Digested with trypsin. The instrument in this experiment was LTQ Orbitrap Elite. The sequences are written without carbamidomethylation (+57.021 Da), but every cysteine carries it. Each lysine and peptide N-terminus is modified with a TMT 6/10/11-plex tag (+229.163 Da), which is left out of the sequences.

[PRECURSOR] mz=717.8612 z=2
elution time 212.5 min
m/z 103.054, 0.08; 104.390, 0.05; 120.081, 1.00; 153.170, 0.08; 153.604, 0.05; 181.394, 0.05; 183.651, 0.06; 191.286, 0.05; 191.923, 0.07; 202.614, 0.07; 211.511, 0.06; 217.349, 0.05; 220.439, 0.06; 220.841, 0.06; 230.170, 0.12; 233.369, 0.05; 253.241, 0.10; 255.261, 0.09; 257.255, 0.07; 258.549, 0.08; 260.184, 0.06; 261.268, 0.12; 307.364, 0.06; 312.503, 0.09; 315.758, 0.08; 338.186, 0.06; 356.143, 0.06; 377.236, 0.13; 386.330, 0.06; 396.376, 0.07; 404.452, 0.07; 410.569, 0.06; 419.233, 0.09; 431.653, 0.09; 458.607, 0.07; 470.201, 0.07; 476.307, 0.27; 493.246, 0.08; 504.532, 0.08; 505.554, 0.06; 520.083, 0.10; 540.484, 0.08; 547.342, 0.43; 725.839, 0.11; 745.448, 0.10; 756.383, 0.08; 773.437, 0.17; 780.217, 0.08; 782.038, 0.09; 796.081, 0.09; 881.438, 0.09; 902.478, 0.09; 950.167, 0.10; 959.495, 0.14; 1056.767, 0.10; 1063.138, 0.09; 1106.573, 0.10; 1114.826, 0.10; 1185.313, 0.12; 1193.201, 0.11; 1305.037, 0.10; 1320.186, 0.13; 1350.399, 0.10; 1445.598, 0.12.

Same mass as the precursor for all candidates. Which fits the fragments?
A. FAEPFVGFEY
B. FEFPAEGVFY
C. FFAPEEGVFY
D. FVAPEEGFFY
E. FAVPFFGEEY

FVAPEEGFFY, candidate D. Totals of matched b and y ions: 1 for A, 2 for B, 2 for C, 7 for D and 2 for E.

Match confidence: 99%
Fragment ions:
120.081: F immonium
547.342: b3
476.307: b2
773.437: b5
959.495: b7
377.236: b1
230.170: intact tag
1106.573: b8
902.478: b6
356.143: int. PEE